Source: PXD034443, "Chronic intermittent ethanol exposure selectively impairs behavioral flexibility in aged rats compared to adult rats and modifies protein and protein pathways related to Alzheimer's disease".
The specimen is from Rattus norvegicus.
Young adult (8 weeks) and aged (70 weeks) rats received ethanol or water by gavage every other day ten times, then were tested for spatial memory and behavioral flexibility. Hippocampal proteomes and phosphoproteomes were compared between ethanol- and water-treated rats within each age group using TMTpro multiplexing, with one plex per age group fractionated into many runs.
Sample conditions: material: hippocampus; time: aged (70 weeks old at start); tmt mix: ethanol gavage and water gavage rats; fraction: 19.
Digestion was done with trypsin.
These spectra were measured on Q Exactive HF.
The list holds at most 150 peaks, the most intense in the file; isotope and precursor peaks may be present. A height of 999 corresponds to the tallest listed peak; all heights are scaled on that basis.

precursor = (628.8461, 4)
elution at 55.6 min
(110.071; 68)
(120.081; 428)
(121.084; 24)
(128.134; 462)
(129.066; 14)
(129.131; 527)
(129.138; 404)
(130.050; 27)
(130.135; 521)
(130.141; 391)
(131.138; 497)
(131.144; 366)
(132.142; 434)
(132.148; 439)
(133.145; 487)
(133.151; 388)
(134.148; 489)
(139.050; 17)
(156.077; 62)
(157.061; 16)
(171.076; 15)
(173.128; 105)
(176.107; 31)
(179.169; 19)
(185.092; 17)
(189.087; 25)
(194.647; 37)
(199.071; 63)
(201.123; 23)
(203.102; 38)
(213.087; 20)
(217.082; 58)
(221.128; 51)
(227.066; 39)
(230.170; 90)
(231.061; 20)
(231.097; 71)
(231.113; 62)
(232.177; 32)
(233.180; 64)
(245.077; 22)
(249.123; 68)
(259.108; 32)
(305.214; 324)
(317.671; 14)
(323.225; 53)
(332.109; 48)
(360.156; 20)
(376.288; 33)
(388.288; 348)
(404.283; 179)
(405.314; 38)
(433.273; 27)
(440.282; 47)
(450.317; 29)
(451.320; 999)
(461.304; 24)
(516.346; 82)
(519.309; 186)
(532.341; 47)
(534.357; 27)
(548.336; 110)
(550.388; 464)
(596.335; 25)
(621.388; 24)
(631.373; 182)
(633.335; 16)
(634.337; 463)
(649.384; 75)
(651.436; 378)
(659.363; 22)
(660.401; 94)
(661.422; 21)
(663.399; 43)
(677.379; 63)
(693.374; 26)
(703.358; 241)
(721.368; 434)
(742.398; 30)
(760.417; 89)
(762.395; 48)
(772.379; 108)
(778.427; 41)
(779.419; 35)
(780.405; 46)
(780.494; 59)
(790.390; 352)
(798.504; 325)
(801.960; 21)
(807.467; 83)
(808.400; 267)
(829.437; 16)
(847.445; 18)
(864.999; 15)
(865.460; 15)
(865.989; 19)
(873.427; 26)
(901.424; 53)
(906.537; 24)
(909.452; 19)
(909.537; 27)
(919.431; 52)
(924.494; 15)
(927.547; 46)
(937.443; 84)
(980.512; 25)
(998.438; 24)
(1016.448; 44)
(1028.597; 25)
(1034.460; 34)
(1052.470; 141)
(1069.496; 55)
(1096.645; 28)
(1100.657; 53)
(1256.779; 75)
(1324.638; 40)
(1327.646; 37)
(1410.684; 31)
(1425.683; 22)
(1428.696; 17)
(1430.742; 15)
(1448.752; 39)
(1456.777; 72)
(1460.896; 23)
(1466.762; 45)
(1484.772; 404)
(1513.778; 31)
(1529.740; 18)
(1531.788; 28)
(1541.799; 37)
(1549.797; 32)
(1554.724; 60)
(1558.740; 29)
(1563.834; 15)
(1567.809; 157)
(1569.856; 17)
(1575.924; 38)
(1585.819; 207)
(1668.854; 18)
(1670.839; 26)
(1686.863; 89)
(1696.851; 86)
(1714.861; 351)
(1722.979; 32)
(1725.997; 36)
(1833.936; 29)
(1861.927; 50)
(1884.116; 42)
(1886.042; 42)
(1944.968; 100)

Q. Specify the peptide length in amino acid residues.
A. It contains 14 residues.

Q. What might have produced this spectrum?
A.
1. (tmtpro)-VDDSSEDK(tmtpro)TEFTVK(tmtpro) (0.99)

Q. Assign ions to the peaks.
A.
mz,ion
451.320,y1
550.388,y2
651.436,y3
798.504,y4
927.547,y5
1028.597,y6
1460.896,y7
1575.924,y8
404.283,b1
519.309,b2
634.337,b3
721.368,b4
808.400,b5
937.443,b6
1052.470,b7
1484.772,b8
1585.819,b9
1714.861,b10
1861.927,b11
780.494,y4-H2O
909.537,y5-H2O
703.358,b4-H2O
790.390,b5-H2O
919.431,b6-H2O
1034.460,b7-H2O
1466.762,b8-H2O
1567.809,b9-H2O
1696.851,b10-H2O
1944.968,b12-H2O
376.288,a1
693.374,a4
780.405,a5
909.452,a6
1456.777,a8
1686.863,a10
1833.936,a11
173.128,internal TV-CO
189.087,internal SE-CO
199.071,internal SE-H2O
201.123,internal TV
203.102,internal TE-CO
213.087,internal TE-H2O
217.082,internal SE
221.128,internal FT-CO
227.066,internal ED-H2O
231.061,internal DD
231.097,internal TE
231.113,internal FT-H2O
245.077,internal ED
249.123,internal FT
332.109,internal SED
516.346,internal K(tmtpro)T-H2O
534.357,internal K(tmtpro)T
548.336,internal DK(tmtpro)
631.373,internal DK(tmtpro)T-H2O
649.384,internal DK(tmtpro)T
659.363,internal EDK(tmtpro)-H2O
663.399,internal K(tmtpro)TE
677.379,internal EDK(tmtpro)
778.427,internal EDK(tmtpro)T
120.081,immonium F
305.214,cleaved tag
128.134,tag reporter
129.131,tag reporter
129.138,tag reporter
130.135,tag reporter
130.141,tag reporter
131.138,tag reporter
131.144,tag reporter
132.142,tag reporter
132.148,tag reporter
133.145,tag reporter
133.151,tag reporter
134.148,tag reporter
121.084,immonium F M+1

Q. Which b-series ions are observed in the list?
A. b1, b2, b3, b4, b5, b6, b7, b8, b9, b10 and b11.

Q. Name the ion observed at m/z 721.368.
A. At m/z 721.368: b4, corresponding to the first 4 residues (VDDS), charge 1+.

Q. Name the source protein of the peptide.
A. Alanine--tRNA ligase, cytoplasmic (Aars1, P50475), residues 551 to 564.